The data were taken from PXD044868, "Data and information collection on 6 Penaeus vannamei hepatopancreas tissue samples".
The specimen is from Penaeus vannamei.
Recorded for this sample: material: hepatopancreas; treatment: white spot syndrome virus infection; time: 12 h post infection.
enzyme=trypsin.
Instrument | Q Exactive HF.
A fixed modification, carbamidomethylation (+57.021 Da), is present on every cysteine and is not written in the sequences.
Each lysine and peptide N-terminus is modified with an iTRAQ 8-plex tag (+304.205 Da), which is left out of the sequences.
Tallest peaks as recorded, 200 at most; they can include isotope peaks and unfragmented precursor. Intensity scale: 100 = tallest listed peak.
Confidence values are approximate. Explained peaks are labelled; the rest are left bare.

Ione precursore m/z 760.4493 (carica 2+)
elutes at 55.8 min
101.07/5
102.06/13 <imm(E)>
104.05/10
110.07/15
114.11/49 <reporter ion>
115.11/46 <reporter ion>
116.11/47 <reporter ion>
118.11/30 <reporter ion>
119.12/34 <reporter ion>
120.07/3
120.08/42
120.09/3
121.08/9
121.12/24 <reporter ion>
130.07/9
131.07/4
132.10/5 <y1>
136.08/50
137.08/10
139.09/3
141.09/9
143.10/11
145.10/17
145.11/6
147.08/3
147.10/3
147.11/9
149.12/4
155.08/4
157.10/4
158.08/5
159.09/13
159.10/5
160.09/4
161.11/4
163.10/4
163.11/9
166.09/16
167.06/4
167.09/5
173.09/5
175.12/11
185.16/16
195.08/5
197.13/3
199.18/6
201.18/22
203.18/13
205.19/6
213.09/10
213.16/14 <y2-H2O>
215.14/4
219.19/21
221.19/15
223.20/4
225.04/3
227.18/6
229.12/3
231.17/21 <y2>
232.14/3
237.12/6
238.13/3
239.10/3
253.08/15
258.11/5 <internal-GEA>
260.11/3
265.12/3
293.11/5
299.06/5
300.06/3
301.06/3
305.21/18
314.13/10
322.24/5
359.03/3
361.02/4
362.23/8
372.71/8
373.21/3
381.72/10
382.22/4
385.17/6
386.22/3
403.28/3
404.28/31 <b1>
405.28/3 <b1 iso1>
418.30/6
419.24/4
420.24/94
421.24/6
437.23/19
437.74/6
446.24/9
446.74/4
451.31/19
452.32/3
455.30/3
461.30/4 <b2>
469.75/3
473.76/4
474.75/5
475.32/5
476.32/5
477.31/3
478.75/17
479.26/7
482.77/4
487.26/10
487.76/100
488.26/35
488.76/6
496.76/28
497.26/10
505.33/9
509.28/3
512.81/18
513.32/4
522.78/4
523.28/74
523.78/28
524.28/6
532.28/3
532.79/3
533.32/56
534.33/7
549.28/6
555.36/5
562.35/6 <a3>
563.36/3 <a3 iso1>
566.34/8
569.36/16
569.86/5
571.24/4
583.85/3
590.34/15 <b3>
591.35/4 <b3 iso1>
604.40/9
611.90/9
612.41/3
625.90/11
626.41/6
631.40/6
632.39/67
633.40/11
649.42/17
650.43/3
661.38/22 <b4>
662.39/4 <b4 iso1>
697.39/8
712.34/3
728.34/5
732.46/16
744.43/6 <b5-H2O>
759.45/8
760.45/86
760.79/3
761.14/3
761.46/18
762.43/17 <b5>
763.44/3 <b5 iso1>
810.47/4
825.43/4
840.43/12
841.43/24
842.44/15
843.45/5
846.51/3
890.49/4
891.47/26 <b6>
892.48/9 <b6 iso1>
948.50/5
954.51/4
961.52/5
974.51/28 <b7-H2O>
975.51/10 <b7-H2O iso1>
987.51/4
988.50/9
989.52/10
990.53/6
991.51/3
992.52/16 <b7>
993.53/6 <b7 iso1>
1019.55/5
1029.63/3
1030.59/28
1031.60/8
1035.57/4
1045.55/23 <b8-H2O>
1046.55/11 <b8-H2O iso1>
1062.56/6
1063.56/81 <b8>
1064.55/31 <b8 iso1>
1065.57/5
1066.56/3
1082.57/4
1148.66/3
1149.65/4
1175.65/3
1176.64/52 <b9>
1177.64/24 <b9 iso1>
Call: VGEATETALIVL
Posterior probability: 0.98
Modifications: only the fixed ones; Elemental formula: C61[13C]7H118N15[15N]O22; Calculated mass: 1518.8812 Da; Mass error: +1.9 ppm; Backbone bonds with an ion: 11 of 11; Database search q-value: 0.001